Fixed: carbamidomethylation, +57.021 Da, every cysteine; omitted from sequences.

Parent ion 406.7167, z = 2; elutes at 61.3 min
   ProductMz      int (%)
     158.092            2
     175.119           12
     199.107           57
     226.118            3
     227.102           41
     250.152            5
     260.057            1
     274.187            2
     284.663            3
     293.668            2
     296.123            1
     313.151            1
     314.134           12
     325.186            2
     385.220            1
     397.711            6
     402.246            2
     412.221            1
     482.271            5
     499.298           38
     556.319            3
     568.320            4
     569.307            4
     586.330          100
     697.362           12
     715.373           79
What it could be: {"PESPQVR": "firm"}
Modified residues: none
Precursor error: +0.0 ppm
Intensity explained: 99%
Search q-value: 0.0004
Protein: Globin domain-containing protein (LOC127357144, A0A8P4KR17)
Location: 66-72
What each peak is: 175.119 = y1 | 274.187 = y2 | 402.246 = y3 | 499.298 = y4 | 250.152 = y4++ | 586.330 = y5 | 293.668 = y5++ | 715.373 = y6 | 227.102 = b2 | 314.134 = b3 | 158.092 = y1-NH3 | 385.220 = y3-NH3 | 482.271 = y4-NH3 | 568.320 = y5-H2O | 569.307 = y5-NH3 | 284.663 = y5-H2O++ | 697.362 = y6-H2O | 296.123 = b3-H2O | 199.107 = a2 | 397.711 = parent-H2O++ | 226.118 = int(PQ) | 313.151 = int(SPQ) | 325.186 = int(PQV) | 412.221 = int(SPQV)

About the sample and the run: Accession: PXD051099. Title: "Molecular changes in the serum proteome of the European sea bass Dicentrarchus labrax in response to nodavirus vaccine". The biological source of the sample is Dicentrarchus labrax. Recorded for this sample: material: blood serum. Digestion enzyme: trypsin. The mass spectrometer used for acquisition was Orbitrap Exploris 480.